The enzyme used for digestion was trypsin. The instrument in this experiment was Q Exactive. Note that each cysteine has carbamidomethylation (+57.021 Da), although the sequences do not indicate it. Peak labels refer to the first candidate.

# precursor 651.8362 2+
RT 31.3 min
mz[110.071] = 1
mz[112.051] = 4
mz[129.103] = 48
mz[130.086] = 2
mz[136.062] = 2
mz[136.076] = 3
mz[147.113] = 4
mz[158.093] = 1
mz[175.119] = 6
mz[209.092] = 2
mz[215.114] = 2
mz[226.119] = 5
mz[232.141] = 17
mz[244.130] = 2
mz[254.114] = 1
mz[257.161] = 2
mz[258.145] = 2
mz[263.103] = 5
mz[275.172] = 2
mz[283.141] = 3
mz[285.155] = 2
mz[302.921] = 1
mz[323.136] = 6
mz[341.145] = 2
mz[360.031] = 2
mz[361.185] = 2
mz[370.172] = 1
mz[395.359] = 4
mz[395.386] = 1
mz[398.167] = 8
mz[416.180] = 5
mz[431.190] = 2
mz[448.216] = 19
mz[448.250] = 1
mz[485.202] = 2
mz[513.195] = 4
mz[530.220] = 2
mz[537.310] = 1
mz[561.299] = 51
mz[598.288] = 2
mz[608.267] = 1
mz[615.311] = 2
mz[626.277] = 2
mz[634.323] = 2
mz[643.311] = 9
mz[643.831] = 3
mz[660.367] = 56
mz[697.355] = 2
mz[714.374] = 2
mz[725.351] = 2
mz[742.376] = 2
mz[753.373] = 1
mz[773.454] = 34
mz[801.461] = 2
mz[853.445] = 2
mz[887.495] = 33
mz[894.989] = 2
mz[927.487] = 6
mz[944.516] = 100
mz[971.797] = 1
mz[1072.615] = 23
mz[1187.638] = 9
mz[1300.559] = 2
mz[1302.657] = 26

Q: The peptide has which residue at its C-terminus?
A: R = arginine.

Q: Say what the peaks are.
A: 158.093 y1-NH3, 175.119 y1, 215.114 y2-NH3, 232.141 y2, 244.130 int(DK), 285.155 int(GNL), 341.145 b3-H2O, 361.185 y3, 398.167 b4-H2O, 416.180 b4, 431.190 y4-NH3, 448.216 y4, 513.195 b5-NH3, 530.220 b5, 561.299 y5, 615.311 a6, 626.277 b6-NH3, 643.311 b6, 660.367 y6, 725.351 b7-NH3, 742.376 b7, 773.454 y7, 887.495 y8, 927.487 y9-NH3, 944.516 y9, 1072.615 y10, 1187.638 y11

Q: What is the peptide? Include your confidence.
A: DDKGNLVISEGR
Match probability: 99%
Next best: none close

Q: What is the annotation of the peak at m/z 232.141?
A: m/z 232.141 is identified as y2, representing the last 2 residues (GR), charge 1+.

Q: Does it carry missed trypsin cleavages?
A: Count: 1. Location: after K3.